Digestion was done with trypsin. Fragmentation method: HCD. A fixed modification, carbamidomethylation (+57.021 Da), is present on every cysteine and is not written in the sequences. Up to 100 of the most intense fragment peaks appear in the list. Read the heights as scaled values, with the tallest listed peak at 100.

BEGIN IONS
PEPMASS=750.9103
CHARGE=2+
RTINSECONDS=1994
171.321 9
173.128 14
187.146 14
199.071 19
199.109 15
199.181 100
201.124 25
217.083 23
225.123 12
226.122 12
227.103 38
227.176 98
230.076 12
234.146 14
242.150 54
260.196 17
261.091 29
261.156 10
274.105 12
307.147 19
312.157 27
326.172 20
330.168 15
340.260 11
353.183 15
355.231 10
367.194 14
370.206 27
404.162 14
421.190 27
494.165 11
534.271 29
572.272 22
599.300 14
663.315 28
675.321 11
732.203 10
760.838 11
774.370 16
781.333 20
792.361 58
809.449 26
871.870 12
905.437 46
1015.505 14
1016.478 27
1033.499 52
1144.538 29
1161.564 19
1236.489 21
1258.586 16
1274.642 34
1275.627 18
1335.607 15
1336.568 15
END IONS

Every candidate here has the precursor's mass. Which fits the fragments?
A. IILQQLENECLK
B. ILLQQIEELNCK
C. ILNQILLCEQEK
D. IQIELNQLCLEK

Option: B; peptide: ILLQQIEELNCK.

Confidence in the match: confident
Assigned peaks: 199.18 -> a2, 227.18 -> b2, 242.15 -> internal LQ, 307.15 -> y2, 340.26 -> b3, 370.21 -> internal LQQ, 404.16 -> y3-NH3, 421.19 -> y3, 534.27 -> y4, 572.27 -> y9-H2O^2+, 663.32 -> y5, 792.36 -> y6, 905.44 -> y7, 1016.48 -> y8-NH3, 1033.50 -> y8, 1144.54 -> y9-NH3, 1161.56 -> y9, 1274.64 -> y10